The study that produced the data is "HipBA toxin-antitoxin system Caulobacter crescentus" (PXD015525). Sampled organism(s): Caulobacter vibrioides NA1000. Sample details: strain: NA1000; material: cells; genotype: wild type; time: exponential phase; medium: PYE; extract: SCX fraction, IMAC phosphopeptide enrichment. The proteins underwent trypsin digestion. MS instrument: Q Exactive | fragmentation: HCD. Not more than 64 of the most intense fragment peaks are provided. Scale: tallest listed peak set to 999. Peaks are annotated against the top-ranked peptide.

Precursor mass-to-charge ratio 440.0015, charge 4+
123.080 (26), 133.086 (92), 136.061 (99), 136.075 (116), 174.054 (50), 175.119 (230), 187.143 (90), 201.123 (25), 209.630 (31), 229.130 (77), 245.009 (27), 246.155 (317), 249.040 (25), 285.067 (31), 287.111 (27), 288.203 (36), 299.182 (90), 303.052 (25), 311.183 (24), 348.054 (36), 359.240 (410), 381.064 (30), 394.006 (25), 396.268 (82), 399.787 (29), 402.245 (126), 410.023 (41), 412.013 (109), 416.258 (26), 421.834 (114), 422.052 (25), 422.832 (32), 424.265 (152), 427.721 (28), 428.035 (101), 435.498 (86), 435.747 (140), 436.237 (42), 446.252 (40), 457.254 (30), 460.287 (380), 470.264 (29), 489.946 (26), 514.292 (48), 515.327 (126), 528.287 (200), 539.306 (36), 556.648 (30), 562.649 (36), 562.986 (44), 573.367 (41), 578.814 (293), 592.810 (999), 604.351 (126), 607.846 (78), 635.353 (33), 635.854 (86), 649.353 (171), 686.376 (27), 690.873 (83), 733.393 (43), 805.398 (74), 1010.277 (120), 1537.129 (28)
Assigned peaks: y1 = 175.119, y2-NH3 = 229.130, y2 = 246.155, b3 = 299.182, y3 = 359.240, b8-NH3++ = 427.721, precursor-H2O++++ = 435.498, precursor-NH3++++ = 435.747, b4 = 446.252, y4 = 460.287, b10++ = 528.287, y15+++ = 562.649, y15+++ iso1 = 562.986, y5 = 573.367, b11++ = 592.810, y11++ = 607.846, b12++ = 649.353, b13-H2O++ = 690.873
Putative peptide: AARFPGDRLAELTLAR
Conf.: high
Other candidates: none
PTMs: none
Chemical formula: C77H129N25O22
Monoisotopic mass: 1755.9744 Da
Mass error: +1.4 ppm
Matched intensity: 55%
Backbone bonds with an ion: 10 of 15
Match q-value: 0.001
Taxon: Caulobacter vibrioides